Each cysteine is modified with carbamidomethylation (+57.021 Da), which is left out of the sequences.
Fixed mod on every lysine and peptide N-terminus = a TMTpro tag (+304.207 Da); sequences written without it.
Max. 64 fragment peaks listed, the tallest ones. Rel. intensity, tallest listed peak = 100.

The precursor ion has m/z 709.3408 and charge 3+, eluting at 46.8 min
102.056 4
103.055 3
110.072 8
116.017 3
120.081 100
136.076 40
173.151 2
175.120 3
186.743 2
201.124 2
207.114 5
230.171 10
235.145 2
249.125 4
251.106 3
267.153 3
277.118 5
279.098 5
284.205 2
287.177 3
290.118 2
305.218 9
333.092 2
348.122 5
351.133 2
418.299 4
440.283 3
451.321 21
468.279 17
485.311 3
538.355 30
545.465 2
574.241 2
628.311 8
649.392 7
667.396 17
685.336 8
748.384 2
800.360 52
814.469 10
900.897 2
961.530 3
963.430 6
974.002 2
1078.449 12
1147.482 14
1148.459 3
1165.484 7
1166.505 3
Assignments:
- y1 +K, 451.321
- y2 +S, 538.355
- y3 +E, 667.396
- y4 +F, 814.469
- y5 +F, 961.530
- b1 +Y, 468.279
- b2 +C, 628.311
- b3 +G, 685.336
- b4 +D, 800.360
- b5 +Y, 963.430
- b6 +D, 1078.449
- b7 +S, 1165.484
- y3-H2O, 649.392
- b7-H2O, 1147.482
- a1, 440.283
- int. FE-CO, 249.125
- int. DY-CO, 251.106
- int. FE, 277.118
- int. DY, 279.098
- imm. E, 102.056
- imm. F, 120.081
- imm. Y, 136.076
- intact tag, 305.218
ID: YCGDYDSFFESK
Match probability: 99%
Mods: only the fixed ones | Explained intensity: 83% | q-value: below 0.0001 | Protein: SH3 domain-binding glutamic acid-rich-like protein 2 (Sh3bgrl2, Q8BG73) | Residues: 75-86 | Taxon: Mus musculus | Neutral mass: 2125.001 Da | Order taken from the database: none

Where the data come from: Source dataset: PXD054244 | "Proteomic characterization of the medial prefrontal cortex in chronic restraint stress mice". Species sampled: Mus musculus. Conditions of this sample: material: medial prefrontal cortex. Digestion protease: trypsin. The mass spectrometer was Orbitrap Fusion Lumos.